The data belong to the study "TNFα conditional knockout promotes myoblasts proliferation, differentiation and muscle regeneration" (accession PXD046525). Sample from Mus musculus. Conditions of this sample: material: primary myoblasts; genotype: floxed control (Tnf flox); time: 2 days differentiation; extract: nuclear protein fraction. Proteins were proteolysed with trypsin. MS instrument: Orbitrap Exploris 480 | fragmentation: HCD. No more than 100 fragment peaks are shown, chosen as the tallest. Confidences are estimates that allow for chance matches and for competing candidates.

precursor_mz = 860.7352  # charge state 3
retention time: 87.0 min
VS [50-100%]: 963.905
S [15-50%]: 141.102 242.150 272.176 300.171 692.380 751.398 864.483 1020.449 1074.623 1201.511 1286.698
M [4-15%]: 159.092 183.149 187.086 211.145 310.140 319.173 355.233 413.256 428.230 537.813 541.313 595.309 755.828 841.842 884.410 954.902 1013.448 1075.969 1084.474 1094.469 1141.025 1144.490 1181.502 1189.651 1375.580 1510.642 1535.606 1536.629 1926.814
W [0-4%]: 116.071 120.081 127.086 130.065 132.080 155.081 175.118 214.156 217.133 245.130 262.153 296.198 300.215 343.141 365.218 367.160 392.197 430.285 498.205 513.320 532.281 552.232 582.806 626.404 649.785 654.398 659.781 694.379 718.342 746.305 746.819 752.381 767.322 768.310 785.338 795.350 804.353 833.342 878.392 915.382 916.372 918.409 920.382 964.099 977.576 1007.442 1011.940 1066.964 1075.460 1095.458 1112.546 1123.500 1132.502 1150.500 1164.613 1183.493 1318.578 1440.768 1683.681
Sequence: LWLQIPFFC[+57.0215]GHSSEC[+57.0215]WNVGSR
Match probability: 0.99
Calculated mass: 2579.1838 Da
Error: -0.0 ppm
Bond coverage: 17 of 20
Organism: Mus musculus
Peak identities: imm F = 120.081, imm W = 159.092, y1 = 175.118, internal IP-28 = 183.149, internal IP = 211.145, internal LQ-28 = 214.156, internal PF-28 = 217.133, internal LQ = 242.150, internal PF = 245.130, y2 = 262.153, a2 = 272.176, b2 = 300.171, y3 = 319.173, internal LQI = 355.233, internal PFF = 392.197, b3 = 413.256, internal WLQ = 428.230, a4 = 513.320, y5 = 532.281, b4 = 541.313, internal PFFC[+57.0215] = 552.232, a5 = 626.404, b5 = 654.398, y11(2+) = 659.781, internal PFFC[+57.0215]GH = 746.305, y13(2+) = 768.310, y14-17(2+) = 833.342, y14(2+) = 841.842, y7 = 878.392, y15(2+) = 915.382, y16-18(2+) = 954.902, y16(2+) = 963.905, y8 = 1007.442, y17-17(2+) = 1011.940, y17(2+) = 1020.449, y18-18(2+) = 1075.460, y18-17(2+) = 1075.969, y18(2+) = 1084.474, y9 = 1094.469, y19-17(2+) = 1132.502, y19(2+) = 1141.025, y10 = 1181.502, y11 = 1318.578, y12 = 1375.580, y13 = 1535.606, y16 = 1926.814